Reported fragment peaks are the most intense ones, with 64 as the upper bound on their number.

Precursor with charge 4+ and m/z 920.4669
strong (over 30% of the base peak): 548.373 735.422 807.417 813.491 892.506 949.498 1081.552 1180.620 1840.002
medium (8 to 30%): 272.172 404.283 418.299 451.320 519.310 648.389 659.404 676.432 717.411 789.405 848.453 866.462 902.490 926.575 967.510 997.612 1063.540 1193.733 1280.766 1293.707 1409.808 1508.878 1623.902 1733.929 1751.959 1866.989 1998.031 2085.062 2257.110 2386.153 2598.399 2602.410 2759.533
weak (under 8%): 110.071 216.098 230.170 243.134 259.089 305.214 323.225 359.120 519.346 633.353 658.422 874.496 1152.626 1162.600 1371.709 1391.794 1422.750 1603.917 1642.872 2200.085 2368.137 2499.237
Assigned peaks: 451.320 -> y(1), 548.373 -> y(2), 676.432 -> y(3), 813.491 -> y(4), 926.575 -> y(5), 997.612 -> y(6), 1193.733 -> y(8), 1280.766 -> y(9), 1409.808 -> y(10), 1508.878 -> y(11), 1623.902 -> y(12), 1751.959 -> y(13), 1866.989 -> y(14), 1998.031 -> y(15), 2085.062 -> y(16), 2200.085 -> y(17), 2257.110 -> y(18), 2386.153 -> y(19), 2499.237 -> y(20), 418.299 -> b(1), 519.346 -> b(2), 648.389 -> b(3), 735.422 -> b(4), 866.462 -> b(5), 967.510 -> b(6), 1081.552 -> b(7), 1180.620 -> b(8), 1293.707 -> b(9), 1422.750 -> b(10), 658.422 -> y(3)-H2O, 659.404 -> y(3)-NH3, 1391.794 -> y(10)-H2O, 2368.137 -> y(19)-H2O, 717.411 -> b(4)-H2O, 848.453 -> b(5)-H2O, 949.498 -> b(6)-H2O, 1063.540 -> b(7)-H2O, 1162.600 -> b(8)-H2O, 1152.626 -> a(8), 216.098 -> internal TN, 243.134 -> internal LE, 359.120 -> internal DQD, 110.071 -> immonium H, 305.214 -> whole tag
Peptide call: (+304.21)-LTESMTNVLEGDSMDQDVESPVAIHQPK(+304.21) - 0.99
Modified residues: a TMTpro tag on the N-terminus and a TMTpro tag on K28
Elemental formula: C144[13C]14H258N36[15N]4O55S2
Calculated monoisotopic mass: 3677.8414 Da
Precursor error: -0.8 ppm
Bonds covered: 26 of 27
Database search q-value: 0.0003
Observed mass: 3677.838 Da

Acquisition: Organism: Rattus norvegicus. Sample conditions: material: hippocampus; time: aged (70 weeks old at start); tmt mix: ethanol gavage and water gavage rats; fraction: 18. Protease for the digest: trypsin. Acquisition was done on Q Exactive HF.